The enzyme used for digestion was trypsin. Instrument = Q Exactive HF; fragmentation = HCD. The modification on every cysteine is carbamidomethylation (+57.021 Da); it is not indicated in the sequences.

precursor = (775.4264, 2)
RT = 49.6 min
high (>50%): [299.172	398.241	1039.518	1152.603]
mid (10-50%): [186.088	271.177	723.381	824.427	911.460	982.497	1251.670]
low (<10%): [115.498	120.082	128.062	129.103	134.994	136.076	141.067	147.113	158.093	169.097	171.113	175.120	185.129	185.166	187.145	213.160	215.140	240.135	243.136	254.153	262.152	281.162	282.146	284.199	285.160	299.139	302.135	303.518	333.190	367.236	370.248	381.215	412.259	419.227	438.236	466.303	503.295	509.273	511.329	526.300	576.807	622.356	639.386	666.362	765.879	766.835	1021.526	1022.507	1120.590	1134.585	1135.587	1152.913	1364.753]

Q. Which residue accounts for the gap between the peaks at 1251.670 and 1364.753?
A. The residue matching the gap of 113.083 is leucine or isoleucine (L/I), residue mass 113.084.

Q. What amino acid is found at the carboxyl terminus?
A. R, that is, arginine.

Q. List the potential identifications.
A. NALVIGASTGYGLASR
Assignment confidence: 99%
Lower-ranked matches: nothing close

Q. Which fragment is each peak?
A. 175.120 -> y1 +R | 262.152 -> y2 +S | 333.190 -> y3 +A | 503.295 -> y5 +GL | 666.362 -> y6 +Y | 723.381 -> y7 +G | 824.427 -> y8 +T | 911.460 -> y9 +S | 982.497 -> y10 +A | 1039.518 -> y11 +G | 1152.603 -> y12 +I | 576.807 -> y12++ | 1251.670 -> y13 +V | 1364.753 -> y14 +L | 186.088 -> b2 +NA | 299.172 -> b3 +L | 398.241 -> b4 +V | 511.329 -> b5 +I | 639.386 -> b7 +GA | 1134.585 -> y12-H2O | 1135.587 -> y12-NH3 | 281.162 -> b3-H2O | 282.146 -> b3-NH3 | 381.215 -> b4-NH3 | 622.356 -> b7-NH3 | 158.093 -> a2 | 271.177 -> a3 | 370.248 -> a4 | 171.113 -> internal IG | 185.129 -> internal AL | 185.166 -> internal LV-CO | 213.160 -> internal LV | 284.199 -> internal ALV | 136.076 -> immonium Y

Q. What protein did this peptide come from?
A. Trans-2-enoyl-CoA reductase [NADH] (fabV, A0ABT6TKM9, Cohnella hashimotonis), residues 42 to 57.

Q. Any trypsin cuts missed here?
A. No, none.

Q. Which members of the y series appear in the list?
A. y1, y2, y3, y5, y6, y7, y8, y9, y10, y11, y12, y13 and y14.

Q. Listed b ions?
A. b2, b3, b4, b5 and b7.